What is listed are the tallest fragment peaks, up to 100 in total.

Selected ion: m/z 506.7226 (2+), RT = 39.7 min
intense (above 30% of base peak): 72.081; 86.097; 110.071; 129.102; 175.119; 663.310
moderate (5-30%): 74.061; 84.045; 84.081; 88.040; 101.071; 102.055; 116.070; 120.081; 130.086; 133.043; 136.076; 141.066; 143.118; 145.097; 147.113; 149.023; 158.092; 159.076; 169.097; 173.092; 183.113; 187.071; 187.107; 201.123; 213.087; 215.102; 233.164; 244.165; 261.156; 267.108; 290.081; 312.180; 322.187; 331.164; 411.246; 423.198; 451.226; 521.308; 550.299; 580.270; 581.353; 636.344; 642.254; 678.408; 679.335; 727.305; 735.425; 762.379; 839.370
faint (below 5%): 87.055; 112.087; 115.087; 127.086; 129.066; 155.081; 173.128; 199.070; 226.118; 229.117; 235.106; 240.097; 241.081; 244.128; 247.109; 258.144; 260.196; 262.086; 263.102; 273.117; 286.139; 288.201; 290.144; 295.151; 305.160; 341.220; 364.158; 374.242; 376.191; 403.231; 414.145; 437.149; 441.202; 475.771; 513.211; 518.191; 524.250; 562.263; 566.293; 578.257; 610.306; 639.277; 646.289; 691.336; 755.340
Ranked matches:
- DAVM(ox)EEFR (prob. 99%)
Theoretical neutral mass: 1011.4331 Da; Precursor mass error: -2.5 ppm; Share of listed intensity explained: 36%; Cleavages seen: 6 of 7; From protein: RNA helicase (G4LXB6); Position in protein: 298-305; Organism: Schistosoma mansoni; Order taken from the database: D1-A2
Annotation: y(1) +R (175.119), y(2) +F (322.187), y(3) +E (451.226), y(4) +E (580.270), y(5) +M(ox) (727.305), y(5)^2 (364.158), b(2) +DA (187.071), b(3) +V (286.139), y(1)-NH3 (158.092), y(2)-NH3 (305.160), y(4)-H2O (562.263), y(5)-CH4SO (663.310), y(6)-CH4SO (762.379), a(1) (88.040), a(2) (159.076), a(3) (258.144), imm. V (72.081), imm. E-H2O (84.045), imm. E (102.055), imm. R-NH3 (112.087), imm. F (120.081)

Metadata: Material from Schistosoma mansoni was analysed. Sample conditions: material: male posterior third (back end); time: adult, 45 days after mouse infection; sex: male. Cleavage enzyme: trypsin.